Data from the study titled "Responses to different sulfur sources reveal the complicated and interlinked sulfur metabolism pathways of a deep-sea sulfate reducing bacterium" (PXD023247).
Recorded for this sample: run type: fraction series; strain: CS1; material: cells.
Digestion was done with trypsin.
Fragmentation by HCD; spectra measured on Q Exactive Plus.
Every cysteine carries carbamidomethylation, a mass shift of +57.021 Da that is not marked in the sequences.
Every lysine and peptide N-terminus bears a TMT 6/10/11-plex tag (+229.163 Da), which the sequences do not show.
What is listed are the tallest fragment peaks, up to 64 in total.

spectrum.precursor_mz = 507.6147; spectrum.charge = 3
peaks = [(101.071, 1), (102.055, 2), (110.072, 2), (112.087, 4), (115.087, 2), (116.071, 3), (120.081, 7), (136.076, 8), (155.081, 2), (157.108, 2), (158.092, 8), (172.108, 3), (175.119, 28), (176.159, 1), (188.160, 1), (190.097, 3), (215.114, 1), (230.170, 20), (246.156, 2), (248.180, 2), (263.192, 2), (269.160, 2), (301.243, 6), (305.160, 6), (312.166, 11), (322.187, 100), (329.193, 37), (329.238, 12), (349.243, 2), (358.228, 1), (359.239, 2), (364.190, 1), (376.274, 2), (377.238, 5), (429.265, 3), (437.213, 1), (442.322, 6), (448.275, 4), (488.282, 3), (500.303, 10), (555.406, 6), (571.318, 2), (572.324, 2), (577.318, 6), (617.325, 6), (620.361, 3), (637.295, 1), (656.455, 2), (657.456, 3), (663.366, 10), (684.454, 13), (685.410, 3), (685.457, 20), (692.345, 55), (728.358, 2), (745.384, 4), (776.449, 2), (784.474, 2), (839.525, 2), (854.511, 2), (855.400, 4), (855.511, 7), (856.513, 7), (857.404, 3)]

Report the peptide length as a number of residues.
A total of 11 residues.

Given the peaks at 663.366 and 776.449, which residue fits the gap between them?
Subtraction gives 113.083, which matches the residue mass of leucine or isoleucine (L/I) (113.084).

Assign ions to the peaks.
175.119 = y1+ | 246.156 = y2+ | 359.239 = y3+ | 488.282 = y4+ | 617.325 = y5+ | 745.384 = y6+ | 358.228 = b1+ | 429.265 = b2+ | 500.303 = b3+ | 663.366 = b4+ | 776.449 = b5+ | 157.108 = y1-H2O+ | 158.092 = y1-NH3+ | 728.358 = y6-NH3+ | 364.190 = y6-H2O++ | 101.071 = Imm-Q | 102.055 = Imm-E | 112.087 = Imm-R-NH3 | 136.076 = Imm-Y | 230.170 = whole tag

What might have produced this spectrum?
QAAYLQEEIAR
Reliability: confident